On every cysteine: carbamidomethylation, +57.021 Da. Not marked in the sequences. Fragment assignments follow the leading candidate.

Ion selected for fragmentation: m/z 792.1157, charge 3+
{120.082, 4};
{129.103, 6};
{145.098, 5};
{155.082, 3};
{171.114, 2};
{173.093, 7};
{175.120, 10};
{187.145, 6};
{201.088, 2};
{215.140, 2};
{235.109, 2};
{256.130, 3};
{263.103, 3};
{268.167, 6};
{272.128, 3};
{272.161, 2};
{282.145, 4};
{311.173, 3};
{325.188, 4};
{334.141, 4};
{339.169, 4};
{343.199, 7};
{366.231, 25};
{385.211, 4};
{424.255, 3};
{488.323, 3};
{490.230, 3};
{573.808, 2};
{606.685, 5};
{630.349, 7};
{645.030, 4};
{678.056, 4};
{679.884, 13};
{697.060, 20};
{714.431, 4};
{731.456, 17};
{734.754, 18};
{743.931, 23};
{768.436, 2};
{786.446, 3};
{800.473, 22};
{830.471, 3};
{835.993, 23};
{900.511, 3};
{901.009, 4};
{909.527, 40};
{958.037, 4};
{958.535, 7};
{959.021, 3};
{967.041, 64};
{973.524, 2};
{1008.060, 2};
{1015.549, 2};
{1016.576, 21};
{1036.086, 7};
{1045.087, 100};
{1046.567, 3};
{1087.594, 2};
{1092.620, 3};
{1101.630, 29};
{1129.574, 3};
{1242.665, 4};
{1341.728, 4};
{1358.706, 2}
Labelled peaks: 175.120 y1; 488.323 y4; 731.456 y6; 366.231 y6(2+); 573.808 y9(2+); 630.349 y10(2+); 679.884 y11(2+); 743.931 y12(2+); 800.473 y13(2+); 835.993 y14(2+); 909.527 y15(2+); 967.041 y16(2+); 1045.087 y18(2+); 697.060 y18(3+); 1101.630 y19(2+); 734.754 y19(3+); 768.436 y20(3+); 173.093 b2; 343.199 b4; 1016.576 b10; 714.431 y6-NH3; 1129.574 y9-NH3; 1242.665 y10-NH3; 1341.728 y11-NH3; 901.009 y15-NH3(2+); 958.037 y16-H2O(2+); 958.535 y16-NH3(2+); 1008.060 y17-NH3(2+); 1036.086 y18-H2O(2+); 1092.620 y19-H2O(2+); 155.082 b2-H2O; 268.167 b3-H2O; 325.188 b4-H2O; 424.255 b5-H2O; 145.098 a2; 786.446 p-NH3(3+); 171.114 internal IG; 187.145 internal TI-CO; 215.140 internal TI; 235.109 internal DF-CO; 263.103 internal DF; 272.128 internal GVD; 272.161 internal TIG; 334.141 internal DFA; 385.211 internal IGVD; 120.082 Imm-F
ID: ATIGVDFALKVLNWDSRTLVR
Est. probability: 0.99
Modified residues: none | Theoretical neutral mass: 2373.3169 Da | Cleavages seen: 15 of 20 | Protein: Ras-related protein Rab-32 (RAB32, Q13637) | Species: Homo sapiens | Measured neutral mass: 2373.325 Da

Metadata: Species of origin: Homo sapiens. Proteins were cut into peptides with trypsin. Tandem mass spectra were obtained by HCD.